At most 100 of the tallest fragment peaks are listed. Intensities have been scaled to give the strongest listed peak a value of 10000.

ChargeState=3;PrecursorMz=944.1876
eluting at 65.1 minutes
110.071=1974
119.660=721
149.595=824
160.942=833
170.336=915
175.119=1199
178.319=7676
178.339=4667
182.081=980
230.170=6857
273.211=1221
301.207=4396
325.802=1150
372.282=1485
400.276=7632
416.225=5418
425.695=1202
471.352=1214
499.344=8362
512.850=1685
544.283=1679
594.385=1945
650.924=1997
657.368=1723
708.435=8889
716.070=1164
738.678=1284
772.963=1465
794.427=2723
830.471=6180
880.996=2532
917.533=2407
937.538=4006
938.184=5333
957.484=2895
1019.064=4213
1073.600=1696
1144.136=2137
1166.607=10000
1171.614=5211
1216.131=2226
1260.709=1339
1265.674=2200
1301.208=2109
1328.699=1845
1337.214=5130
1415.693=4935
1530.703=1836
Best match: [+229.1629]-AVVPAK[+229.1629]YLDEDTIYHLQPSGR
How sure: almost certain, 99%
Could also be: none in contention
Elemental formula: C123[13C]8H206N30[15N]2O37
Calculated mass: 2829.5431 Da
Mass error: -0.7 ppm
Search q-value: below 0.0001
Organism: Homo sapiens
Peak labels: 175.119 -> y(1), 416.225 -> y(4), 544.283 -> y(5), 657.368 -> y(6), 794.427 -> y(7), 957.484 -> y(8), 1171.614 -> y(10), 1415.693 -> y(12), 1530.703 -> y(13), 1166.607 -> y(18)²⁺, 1216.131 -> y(19)²⁺, 1265.674 -> y(20)²⁺, 301.207 -> b(1), 400.276 -> b(2), 499.344 -> b(3), 512.850 -> b(6)²⁺, 594.385 -> b(7)²⁺, 650.924 -> b(8)²⁺, 708.435 -> b(9)²⁺, 772.963 -> b(10)²⁺, 830.471 -> b(11)²⁺, 880.996 -> b(12)²⁺, 937.538 -> b(13)²⁺, 1019.064 -> b(14)²⁺, 1144.136 -> b(16)²⁺, 273.211 -> a(1), 372.282 -> a(2), 471.352 -> a(3), 938.184 -> prec-H2O³⁺, 917.533 -> int PAK[+229.1629]YLD, 110.071 -> Imm-H, 230.170 -> intact tag

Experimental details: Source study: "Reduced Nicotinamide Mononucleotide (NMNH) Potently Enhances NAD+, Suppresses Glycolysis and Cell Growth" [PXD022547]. organism=Homo sapiens. Experimental condition: material: cultured cells. Protease: trypsin. Tandem mass spectra were obtained on Orbitrap Fusion Lumos by means of HCD fragmentation.